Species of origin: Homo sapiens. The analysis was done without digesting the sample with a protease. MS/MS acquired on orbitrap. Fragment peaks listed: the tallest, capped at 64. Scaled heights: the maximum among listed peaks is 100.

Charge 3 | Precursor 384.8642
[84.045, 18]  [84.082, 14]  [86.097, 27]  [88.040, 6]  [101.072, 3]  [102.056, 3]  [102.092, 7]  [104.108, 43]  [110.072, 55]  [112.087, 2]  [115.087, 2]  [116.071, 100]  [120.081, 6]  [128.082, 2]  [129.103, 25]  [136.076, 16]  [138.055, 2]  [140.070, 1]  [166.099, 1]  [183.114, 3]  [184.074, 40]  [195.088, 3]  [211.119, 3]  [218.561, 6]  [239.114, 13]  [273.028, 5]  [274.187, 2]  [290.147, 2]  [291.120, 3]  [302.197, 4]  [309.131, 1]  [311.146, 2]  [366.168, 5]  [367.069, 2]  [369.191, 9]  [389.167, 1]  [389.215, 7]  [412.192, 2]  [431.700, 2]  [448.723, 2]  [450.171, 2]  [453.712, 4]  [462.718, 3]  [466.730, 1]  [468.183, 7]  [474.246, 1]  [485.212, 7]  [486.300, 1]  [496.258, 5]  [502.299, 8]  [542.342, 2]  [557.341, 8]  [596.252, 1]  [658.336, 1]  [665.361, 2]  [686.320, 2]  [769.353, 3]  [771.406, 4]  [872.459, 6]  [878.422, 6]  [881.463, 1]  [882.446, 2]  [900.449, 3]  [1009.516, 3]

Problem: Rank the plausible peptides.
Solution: HTNDQARTLP [very high]

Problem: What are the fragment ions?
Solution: 116.071 -> y1 | 110.072 -> H immonium | 86.097 -> L/I immonium | 84.045 -> Q-NH3 immonium | 239.114 -> b2 | 557.341 -> y5 | 468.183 -> b4 | 88.040 -> D immonium | 453.712 -> b8-H2O^2+ | 101.072 -> Q immonium | 462.718 -> b8^2+ | 211.119 -> a2 | 412.192 -> b7^2+ | 112.087 -> R-NH3 immonium | 450.171 -> b4-H2O | 486.300 -> y4 | 596.252 -> b5